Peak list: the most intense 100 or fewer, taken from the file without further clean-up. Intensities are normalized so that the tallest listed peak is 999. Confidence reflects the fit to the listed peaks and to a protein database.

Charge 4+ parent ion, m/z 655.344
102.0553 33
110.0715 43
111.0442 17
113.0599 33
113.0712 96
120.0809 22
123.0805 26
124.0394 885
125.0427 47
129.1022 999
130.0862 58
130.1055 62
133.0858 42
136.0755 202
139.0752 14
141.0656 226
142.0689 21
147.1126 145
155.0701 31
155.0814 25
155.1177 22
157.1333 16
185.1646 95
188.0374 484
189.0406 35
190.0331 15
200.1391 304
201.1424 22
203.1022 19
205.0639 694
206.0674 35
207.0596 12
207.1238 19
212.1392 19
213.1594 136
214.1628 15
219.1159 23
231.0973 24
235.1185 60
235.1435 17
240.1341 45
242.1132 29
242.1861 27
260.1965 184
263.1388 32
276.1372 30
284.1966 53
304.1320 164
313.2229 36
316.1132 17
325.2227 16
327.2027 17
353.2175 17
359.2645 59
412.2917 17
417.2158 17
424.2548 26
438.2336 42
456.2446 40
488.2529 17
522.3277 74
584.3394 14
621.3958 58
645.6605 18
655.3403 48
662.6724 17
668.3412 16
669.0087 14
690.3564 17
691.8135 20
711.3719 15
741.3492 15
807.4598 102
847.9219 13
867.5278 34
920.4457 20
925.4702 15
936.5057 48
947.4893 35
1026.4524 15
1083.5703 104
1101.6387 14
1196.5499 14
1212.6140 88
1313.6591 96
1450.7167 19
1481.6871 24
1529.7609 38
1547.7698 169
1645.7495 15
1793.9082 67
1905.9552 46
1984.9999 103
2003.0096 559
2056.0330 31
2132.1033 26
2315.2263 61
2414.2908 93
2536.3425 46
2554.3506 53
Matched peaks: y1 at 147.1126, y2 at 260.1965, y3 at 359.2645, y4 at 522.3277, y5 at 621.3958, y7 at 807.4598, y8 at 936.5057, y9 at 1083.5703, y10 at 1212.6140, y11 at 1313.6591, y12 at 1450.7167, y13 at 1547.7698, y17 at 1905.9552, y18 at 2003.0096, y18^3 at 668.3412, y21 at 2315.2263, y22 at 2414.2908, b2 at 205.0639, b3 at 304.1320, b4 at 417.2158, b5 at 488.2529, y1-H2O at 129.1022, y1-NH3 at 130.0862, y2-H2O at 242.1861, y13-H2O at 1529.7609, y18-H2O at 1984.9999, b2-CH4SO at 141.0656, b3-CH4SO at 240.1341, b4-CH4SO at 353.2175, b5-CH4SO at 424.2548, a3 at 276.1372, parent^4 at 655.3403, int(PG) at 155.0814, int(VL-CO) at 185.1646, int(AK) at 200.1391, int(TE-CO) at 203.1022, int(PH-CO) at 207.1238, int(VL) at 213.1594, int(TE) at 231.0973, int(PH) at 235.1185, int(VY-CO) at 235.1435, int(PGS) at 242.1132, int(VY) at 263.1388, int(VLA) at 284.1966, int(LAK) at 313.2229, int(EGE) at 316.1132, int(VLAK) at 412.2917, int(PGSIT) at 456.2446, immonium E at 102.0553, immonium H at 110.0715, immonium F at 120.0809, immonium Y at 136.0755, y1-H2O M+1 at 130.1055, b2-CH4SO M+1 at 142.0689, int(AK) M+1 at 201.1424, b2 M+1 at 206.0674, int(VL) M+1 at 214.1628
Call: GM[+15.9949]VLAKPGSITPHTEFEGEVYVLK
Confidence: 99%
Chemical formula: C119H188N28O36S
Calculated mass: 2617.3462 Da
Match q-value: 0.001
Source protein: Elongation factor Tu (tuf, P74227)
Location: 290-313
Organism: Synechocystis sp.

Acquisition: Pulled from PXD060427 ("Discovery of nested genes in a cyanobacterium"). The material is from Synechocystis sp. PCC 6803. The study combined ribosome profiling and deep proteomics to identify nested genes in the cyanobacterium Synechocystis sp. PCC 6803. FLAG-tagged proteins, including nested-gene products and their host-gene products, with sfGFP-FLAG as control, were expressed from a rhamnose-inducible plasmid and subjected to anti-FLAG co-immunoprecipitation in triplicate. The sample: strain: PCC 6803; material: cells; genotype: wild type with plasmid pVZ322S expressing Slr1079-3xFLAG; treatment: bait: Slr1079-3xFLAG; time: 24 h after rhamnose induction; medium: CD medium (high-density cultivation); extract: anti-FLAG co-immunoprecipitation eluate. The digest was prepared with trypsin. Measurements were performed with Q Exactive HF as the instrument. Where isotope peaks gave a fragment's charge, it was converted to its singly charged m/z.